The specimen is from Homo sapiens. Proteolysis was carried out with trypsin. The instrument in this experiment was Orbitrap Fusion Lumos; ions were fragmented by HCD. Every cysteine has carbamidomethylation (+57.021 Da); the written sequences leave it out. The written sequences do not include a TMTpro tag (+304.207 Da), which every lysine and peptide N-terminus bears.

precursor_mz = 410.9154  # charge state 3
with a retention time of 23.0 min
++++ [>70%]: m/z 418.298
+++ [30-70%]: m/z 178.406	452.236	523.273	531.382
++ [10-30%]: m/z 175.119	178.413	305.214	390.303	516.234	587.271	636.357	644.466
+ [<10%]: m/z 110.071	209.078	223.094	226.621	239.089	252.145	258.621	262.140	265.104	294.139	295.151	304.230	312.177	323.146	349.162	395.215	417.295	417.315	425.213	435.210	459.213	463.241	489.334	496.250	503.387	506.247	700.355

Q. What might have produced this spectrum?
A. LLLAGM[Oxidation]HR (almost certain)

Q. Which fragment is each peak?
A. 110.071 -> immonium H, 175.119 -> y1, 226.621 -> y4-CH4SO++, 258.621 -> y4++, 262.140 -> y5-CH4SO++, 294.139 -> y5++, 295.151 -> y2-NH3, 305.214 -> intact tag, 312.177 -> y2, 390.303 -> a1, 395.215 -> y3-CH4SO, 418.298 -> b1, 452.236 -> y4-CH4SO, 459.213 -> y3, 503.387 -> a2, 516.234 -> y4, 523.273 -> y5-CH4SO, 531.382 -> b2, 587.271 -> y5, 636.357 -> y6-CH4SO, 644.466 -> b3, 700.355 -> y6

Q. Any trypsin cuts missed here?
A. Zero.

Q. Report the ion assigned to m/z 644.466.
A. m/z 644.466 represents b3, namely the first 3 residues (LLL), charge 1+.

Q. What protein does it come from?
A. GATOR2 complex protein MIOS (MIOS, Q9NXC5), residues 199 to 206.

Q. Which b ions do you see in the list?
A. b1, b2 and b3.